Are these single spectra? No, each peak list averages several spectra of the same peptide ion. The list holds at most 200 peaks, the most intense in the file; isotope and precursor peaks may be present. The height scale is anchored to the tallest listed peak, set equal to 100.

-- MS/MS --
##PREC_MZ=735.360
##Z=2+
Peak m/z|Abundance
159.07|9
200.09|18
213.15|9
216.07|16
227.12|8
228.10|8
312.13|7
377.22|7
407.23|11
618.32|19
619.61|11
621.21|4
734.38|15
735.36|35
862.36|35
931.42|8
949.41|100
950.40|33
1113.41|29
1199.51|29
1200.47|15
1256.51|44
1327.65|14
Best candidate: AAAGSYSDELVSTAK
Est. probability: 90%
Theoretical neutral mass: 1468.7046 Da; Share of listed intensity explained: 65%; Backbone bonds with an ion: 6 of 14; Order not shown by the fragments: S5-Y6, D8-E9, L10-K15
Fragment matches: y6+ = 618.32 | y8+ = 862.36 | y9+ = 949.41 | y11+ = 1199.51 | y12+ = 1256.51 | y13+ = 1327.65 | y2-H2O+ = 200.09 | y9-H2O+ = 931.42 | y9+ isotope = 950.40 | y11+ isotope = 1200.47

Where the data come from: The origin of the sample is Zea mays. The method of fragmentation was HCD. Fragment m/z values are accurate only to about 0.5.